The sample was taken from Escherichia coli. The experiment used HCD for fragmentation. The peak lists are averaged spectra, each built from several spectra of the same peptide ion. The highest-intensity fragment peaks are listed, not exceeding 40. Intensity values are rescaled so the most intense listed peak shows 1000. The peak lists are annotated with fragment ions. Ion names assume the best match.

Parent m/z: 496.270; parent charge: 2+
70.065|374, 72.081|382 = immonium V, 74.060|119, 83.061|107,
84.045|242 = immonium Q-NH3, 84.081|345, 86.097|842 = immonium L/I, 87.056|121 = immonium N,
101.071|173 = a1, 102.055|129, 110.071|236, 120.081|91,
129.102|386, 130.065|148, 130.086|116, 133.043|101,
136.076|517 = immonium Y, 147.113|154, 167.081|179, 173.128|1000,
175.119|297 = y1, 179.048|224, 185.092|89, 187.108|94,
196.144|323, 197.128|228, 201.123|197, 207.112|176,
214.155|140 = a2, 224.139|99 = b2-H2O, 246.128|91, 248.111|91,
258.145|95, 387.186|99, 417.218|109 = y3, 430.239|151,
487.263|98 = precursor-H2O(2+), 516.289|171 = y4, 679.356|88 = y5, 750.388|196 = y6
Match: QLAYVNQR
Estimated probability: 99%
Modifications: none
Elemental formula: C43H70N14O13
Theoretical neutral mass: 990.5247 Da
Explained intensity: 39%
Source protein: Bacteriophage adsorption protein A (nfrA, P31600)